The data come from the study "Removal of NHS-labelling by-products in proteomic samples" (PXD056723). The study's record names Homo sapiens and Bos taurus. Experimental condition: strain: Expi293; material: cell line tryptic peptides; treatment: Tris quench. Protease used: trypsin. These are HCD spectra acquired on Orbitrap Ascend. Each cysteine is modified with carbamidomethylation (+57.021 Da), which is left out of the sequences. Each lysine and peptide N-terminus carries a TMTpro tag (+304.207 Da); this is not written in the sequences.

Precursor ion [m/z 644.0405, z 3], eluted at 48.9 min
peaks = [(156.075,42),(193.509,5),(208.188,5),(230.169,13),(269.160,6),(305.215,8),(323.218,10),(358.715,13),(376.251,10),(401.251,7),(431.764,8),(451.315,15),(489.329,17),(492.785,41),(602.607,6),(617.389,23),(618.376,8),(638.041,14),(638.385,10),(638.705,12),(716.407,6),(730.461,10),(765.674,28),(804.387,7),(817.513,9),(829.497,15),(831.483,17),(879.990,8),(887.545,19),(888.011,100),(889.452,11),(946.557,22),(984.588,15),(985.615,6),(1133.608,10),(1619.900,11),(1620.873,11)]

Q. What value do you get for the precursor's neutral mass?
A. Computed: 1929.100 Da. Method: (m/z − 1.00728) × 3.

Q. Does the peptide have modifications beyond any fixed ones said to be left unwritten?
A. No, none.

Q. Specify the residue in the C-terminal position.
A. Histidine, i.e. H.

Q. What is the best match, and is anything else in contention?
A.
- ALQLSEPGKEIH - secure

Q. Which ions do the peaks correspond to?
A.
y1: 156.08
y2: 269.16
intact tag: 305.22
b1: 376.25
b2: 489.33
y6 2+: 492.79
b3: 617.39
p-H2O 3+: 638.04
b4: 730.46
b5: 817.51
b10 2+: 831.48
b11 2+: 888.01
b6: 946.56
y6: 984.59